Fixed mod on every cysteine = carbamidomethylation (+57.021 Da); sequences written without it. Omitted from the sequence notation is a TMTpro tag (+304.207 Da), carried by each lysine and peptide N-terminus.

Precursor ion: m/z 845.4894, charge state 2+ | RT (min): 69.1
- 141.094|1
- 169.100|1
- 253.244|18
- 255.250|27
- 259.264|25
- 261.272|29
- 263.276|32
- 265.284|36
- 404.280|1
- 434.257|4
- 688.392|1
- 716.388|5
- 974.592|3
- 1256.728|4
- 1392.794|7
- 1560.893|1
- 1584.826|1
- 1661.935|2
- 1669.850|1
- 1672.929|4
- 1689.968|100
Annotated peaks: 1689.97 = p; 716.39 = b(4); 434.26 = b(1); 1256.73 = y(9); 974.59 = y(6); 688.39 = a(4)
Candidate sequences:
1. EPGQPANQLK - about even

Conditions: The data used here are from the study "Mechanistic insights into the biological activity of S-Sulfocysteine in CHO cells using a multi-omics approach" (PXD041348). The origin of the sample is Cricetulus griseus. The sample: run type: fraction series; strain: CHO-K1 GS; material: cells; extract: tryptic peptides, high pH reversed-phase fraction; fraction: fraction 2. The sample was digested using trypsin. Mass spectrometer: timsTOF Pro.